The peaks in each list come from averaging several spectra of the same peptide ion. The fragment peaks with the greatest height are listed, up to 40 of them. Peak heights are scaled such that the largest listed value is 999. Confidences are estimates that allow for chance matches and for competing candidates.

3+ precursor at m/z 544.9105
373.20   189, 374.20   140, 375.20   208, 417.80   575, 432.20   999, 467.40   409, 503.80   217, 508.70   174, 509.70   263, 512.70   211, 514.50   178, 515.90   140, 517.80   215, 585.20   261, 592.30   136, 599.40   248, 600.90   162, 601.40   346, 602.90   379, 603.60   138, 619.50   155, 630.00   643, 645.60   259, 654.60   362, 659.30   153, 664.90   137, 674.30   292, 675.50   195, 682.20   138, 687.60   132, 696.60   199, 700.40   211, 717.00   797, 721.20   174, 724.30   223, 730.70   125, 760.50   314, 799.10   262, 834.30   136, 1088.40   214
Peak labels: 375.20 -> y3 | 417.80 -> y7++ | 432.20 -> y4 | 467.40 -> y8++ | 515.90 -> y9-H2O++ | 585.20 -> b6 | 592.30 -> b11-H2O++ | 601.40 -> b11++ | 630.00 -> y11++ or b12++ | 674.30 -> y6 | 682.20 -> b7-H2O | 687.60 -> y12++ | 700.40 -> b7 | 730.70 -> y13++ | 834.30 -> y7 | 1088.40 -> b10
Best candidate: GDSDPLDVC[Carbamidomethyl]EIGEAR
Confidence in the match: very strong
Modified residues: carbamidomethylation on C9
Calculated mass: 1631.7097 Da
Intensity explained: 46%
Backbone bonds with an ion: 9 of 14
Taxon: Schizosaccharomyces pombe

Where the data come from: Sample organism: Schizosaccharomyces pombe. These are CID spectra. Fragments were measured at unit resolution, so match them within 0.5 m/z.